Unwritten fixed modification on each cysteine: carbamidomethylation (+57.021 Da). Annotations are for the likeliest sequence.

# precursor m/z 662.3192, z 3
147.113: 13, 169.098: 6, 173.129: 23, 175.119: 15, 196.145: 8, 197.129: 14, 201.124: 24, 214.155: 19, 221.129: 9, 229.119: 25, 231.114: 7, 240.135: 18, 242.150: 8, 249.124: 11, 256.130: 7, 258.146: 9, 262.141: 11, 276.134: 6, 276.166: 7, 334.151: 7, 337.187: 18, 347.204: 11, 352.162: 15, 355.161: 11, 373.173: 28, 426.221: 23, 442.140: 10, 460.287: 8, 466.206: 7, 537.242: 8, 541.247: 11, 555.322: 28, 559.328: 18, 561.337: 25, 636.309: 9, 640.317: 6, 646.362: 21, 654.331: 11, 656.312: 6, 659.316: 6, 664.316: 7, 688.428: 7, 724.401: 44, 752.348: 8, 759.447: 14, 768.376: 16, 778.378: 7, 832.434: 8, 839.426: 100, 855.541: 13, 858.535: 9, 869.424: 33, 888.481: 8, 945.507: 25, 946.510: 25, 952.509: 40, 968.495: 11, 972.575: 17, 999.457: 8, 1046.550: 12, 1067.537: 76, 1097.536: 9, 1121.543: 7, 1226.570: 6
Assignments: [(175.119, "y1"), (214.155, "a2"), (242.150, "b2"), (426.221, "y3"), (541.247, "y4"), (640.317, "b6-18"), (654.331, "y5"), (656.312, "prec-18(3+)"), (664.316, "y11(2+)"), (768.376, "y6"), (778.378, "y13(2+)"), (869.424, "y7"), (968.495, "y8"), (999.457, "b9-18"), (1097.536, "y9"), (1226.570, "y10")]
Putative peptide: QIGMIDTEEVTNLDHNR
Match confidence: almost certain
PTMs: none; Elemental formula: C81H133N25O31S; Theoretical neutral mass: 1983.9320 Da; Intensity explained: 19%; Bond coverage: 12 of 16; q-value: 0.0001; Stretches of unproven order: Q1-I2, G3-M4, I5-D6, H15-N16
Probable co-eluting peptide: GSIDIDYTLATR [z=2] - b3 258.146, y2 276.166, y3 347.204, b4 373.173, y4 460.287, y5 561.337, y6 724.401, y7 839.426, y8 952.509, y9 1067.537

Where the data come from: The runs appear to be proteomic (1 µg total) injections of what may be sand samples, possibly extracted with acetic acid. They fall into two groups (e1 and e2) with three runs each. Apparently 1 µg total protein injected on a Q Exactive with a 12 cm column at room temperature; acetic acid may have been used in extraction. Digestion was done with trypsin. Note that fragmentation was by HCD.